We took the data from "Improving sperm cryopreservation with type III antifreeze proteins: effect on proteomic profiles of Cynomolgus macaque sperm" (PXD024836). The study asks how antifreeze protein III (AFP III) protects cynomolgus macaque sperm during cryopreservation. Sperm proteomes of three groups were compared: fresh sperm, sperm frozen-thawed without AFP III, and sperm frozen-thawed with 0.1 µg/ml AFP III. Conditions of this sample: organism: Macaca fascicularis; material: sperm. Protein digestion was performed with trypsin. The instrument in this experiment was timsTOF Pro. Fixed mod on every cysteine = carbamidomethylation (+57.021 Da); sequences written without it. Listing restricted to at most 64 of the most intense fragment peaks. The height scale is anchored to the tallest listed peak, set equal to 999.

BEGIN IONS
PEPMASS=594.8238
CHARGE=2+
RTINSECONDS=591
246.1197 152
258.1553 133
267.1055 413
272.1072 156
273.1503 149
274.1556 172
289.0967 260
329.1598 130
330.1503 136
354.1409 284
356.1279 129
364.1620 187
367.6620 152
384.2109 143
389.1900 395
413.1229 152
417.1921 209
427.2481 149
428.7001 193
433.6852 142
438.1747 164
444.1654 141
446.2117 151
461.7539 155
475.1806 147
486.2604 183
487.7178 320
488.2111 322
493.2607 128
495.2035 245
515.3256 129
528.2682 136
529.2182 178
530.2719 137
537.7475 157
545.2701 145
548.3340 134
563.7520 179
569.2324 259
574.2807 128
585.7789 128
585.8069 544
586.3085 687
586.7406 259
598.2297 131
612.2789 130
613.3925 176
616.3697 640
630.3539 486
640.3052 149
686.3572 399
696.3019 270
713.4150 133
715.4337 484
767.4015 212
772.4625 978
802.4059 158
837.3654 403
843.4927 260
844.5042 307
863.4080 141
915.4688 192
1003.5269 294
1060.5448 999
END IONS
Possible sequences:
- KGCAGVITLNR	99%
Monoisotopic mass: 1187.6445 Da
Explained intensity: 39%
Neutral mass: 1187.633 Da
Marked peaks: y5 = 616.3697; y6 = 715.4337; y7 = 772.4625; y8 = 843.4927; y9 = 1003.5269; y10 = 1060.5448; b4 = 417.1921; b7 = 686.3572; y4-NH3 = 486.2604; y9-H2O++ = 493.2607; a4 = 389.1900; p-H2O++ = 585.8069; p-NH3++ = 586.3085